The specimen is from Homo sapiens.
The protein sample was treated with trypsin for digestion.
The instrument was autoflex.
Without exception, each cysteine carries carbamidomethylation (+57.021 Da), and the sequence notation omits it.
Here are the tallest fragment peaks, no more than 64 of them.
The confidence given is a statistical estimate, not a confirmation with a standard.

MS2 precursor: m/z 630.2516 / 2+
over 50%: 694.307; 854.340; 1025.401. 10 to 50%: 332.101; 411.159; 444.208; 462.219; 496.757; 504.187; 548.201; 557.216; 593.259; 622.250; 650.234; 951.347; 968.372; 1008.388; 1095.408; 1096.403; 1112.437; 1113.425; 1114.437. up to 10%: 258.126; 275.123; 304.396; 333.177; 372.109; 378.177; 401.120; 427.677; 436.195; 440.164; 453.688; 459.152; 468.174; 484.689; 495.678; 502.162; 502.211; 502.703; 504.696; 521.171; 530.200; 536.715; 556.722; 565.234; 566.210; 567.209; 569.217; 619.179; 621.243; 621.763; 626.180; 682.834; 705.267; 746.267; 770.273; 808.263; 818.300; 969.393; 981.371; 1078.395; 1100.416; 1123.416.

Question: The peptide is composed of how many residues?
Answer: Residue count: 11.

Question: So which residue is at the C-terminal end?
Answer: Lysine (K)

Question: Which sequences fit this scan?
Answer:
* FSGNCTMEDAK	0.99

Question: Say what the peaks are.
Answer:
mz,ion
333.177,y3
462.219,y4
593.259,y5
694.307,y6
854.340,y7
427.677,y7++
968.372,y8
484.689,y8++
1025.401,y9
1112.437,y10
556.722,y10++
566.210,b5
444.208,y4-H2O
951.347,y8-NH3
1008.388,y9-NH3
504.696,y9-NH3++
621.243,p-H2O++
332.101,GNC internal